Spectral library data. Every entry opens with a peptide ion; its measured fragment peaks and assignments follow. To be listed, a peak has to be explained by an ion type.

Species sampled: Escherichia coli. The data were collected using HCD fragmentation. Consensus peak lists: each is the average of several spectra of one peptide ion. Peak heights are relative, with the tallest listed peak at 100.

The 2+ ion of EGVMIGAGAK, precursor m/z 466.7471
72.081 82 imm V
84.045 18 imm E-H2O
84.081 23 imm K-NH3
86.097 71 imm L/I
102.055 17 a1
104.053 46 imm M
129.102 61 y1-H2O
130.086 12 y1-NH3
147.113 28 y1
157.097 9 GV internal
159.077 9 a2
169.061 15 b2-H2O
187.071 31 b2
200.139 13 y2-H2O
218.150 8 y2
257.124 10 GAGA internal
268.129 15 b3-H2O
275.171 20 y3
286.140 16 b3
346.208 9 y4
399.169 13 b4-H2O
403.230 100 y5
516.314 56 y6
647.354 45 y7
Match confidence: very high